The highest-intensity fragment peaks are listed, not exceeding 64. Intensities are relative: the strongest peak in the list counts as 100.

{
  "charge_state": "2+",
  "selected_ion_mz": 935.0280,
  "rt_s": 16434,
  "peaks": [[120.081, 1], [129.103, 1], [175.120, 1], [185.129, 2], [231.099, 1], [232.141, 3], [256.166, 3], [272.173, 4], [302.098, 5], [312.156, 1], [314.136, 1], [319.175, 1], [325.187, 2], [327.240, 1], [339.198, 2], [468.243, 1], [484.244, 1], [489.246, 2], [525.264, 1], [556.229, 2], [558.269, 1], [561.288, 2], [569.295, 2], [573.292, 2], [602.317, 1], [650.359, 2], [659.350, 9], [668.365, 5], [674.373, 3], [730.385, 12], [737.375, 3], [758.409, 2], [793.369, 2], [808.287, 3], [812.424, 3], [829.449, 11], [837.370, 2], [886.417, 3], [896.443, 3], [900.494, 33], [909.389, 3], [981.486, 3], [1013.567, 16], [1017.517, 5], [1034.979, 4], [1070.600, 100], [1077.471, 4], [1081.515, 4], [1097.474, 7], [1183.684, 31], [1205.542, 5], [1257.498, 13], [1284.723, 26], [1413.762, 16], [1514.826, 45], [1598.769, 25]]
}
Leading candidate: IAAVTETIGIAVAGLAADGR (high)
Molecular formula: C81H141N23O27 | Calculated monoisotopic mass: 1868.0367 Da | Explained intensity: 71% | Bond coverage: 15 of 19 | From protein: Proteasome subunit alpha type (BN1205_037840, B6KT24) | Position in protein: 67-86 | Species: Toxoplasma gondii | Measured neutral mass: 1868.041 Da | Order not fixed by the main ion series: I1-A2, G14-L15, A16-D18
Assignments:
y1 175.120
y2 232.141
y5 489.246
y7 659.350
y8 730.385
y9 829.449
y10 900.494
y11 1013.567
y12 1070.600
y13 1183.684
y14 1284.723
y15 1413.762
y16 1514.826
b2 185.129
b3 256.166
y9-17 812.424
b7-18 668.365
internal TE 231.099

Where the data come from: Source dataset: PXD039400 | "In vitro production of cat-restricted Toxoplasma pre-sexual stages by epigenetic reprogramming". Organisms in this study: Homo sapiens and Toxoplasma gondii RH. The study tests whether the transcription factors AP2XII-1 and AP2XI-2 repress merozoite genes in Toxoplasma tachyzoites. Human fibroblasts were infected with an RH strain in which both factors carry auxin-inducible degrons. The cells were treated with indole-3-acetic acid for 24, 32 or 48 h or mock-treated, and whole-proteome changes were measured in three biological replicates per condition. Sample conditions: strain: RH AP2XII-1 mAID / AP2XI-2 mAID; material: infected human foreskin fibroblast cells; genotype: AP2XII-1 and AP2XI-2 conditional double knockdown (auxin-inducible degron); treatment: indole-3-acetic acid (AP2 depletion); time: 48 h; medium: DMEM with 10% fetal bovine serum. The proteins underwent trypsin digestion. Measured on Q Exactive HF.